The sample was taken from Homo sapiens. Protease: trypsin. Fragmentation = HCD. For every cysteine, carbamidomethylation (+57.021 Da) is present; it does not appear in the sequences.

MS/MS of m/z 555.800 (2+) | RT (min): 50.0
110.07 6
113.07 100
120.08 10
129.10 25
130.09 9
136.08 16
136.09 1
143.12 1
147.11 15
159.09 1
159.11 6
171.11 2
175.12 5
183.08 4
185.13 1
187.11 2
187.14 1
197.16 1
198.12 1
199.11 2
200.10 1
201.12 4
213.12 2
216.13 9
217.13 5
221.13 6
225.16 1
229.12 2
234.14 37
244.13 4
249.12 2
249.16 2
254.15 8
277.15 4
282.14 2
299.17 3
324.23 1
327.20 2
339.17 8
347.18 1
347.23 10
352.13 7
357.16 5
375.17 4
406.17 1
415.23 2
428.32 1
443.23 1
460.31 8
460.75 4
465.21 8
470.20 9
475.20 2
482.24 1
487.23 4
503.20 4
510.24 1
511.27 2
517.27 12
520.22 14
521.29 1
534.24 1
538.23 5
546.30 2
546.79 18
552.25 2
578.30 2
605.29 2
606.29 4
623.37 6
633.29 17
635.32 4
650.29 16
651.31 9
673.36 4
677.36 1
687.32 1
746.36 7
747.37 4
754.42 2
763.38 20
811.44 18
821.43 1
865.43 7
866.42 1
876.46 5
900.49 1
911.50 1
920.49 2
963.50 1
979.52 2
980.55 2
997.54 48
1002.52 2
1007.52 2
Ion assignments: 129.10 [y(1)-18]; 130.09 [y(1)-17]; 136.08 [Imm-Y]; 147.11 [y(1)]; 183.08 [b(2)-18]; 216.13 [y(2)-18]; 234.14 [y(2)]; 244.13 [internal-SVG]; 282.14 [b(3)-18]; 339.17 [b(4)-18]; 347.23 [y(3)]; 352.13 [internal-GMY]; 375.17 [internal-SVGM]; 460.31 [y(4)]; 465.21 [internal-GMYL]; 470.20 [b(5)-18]; 546.79 [parent-18^2+]; 623.37 [y(5)]; 746.36 [b(7)-18]; 754.42 [y(6)]; 811.44 [y(7)]; 979.52 [y(9)-18]; 997.54 [y(9)]
Putative peptide: [+42.0106]-ASVGMYLISK (90%)
Molecular formula: C50H83N11O15S
Matched intensity: 44%
Protein: Asparagine synthetase [glutamine-hydrolyzing] (ASNS, P08243)
Organism: Homo sapiens
Measured neutral mass: 1109.585 Da
Residues the ladder does not order: S2-V3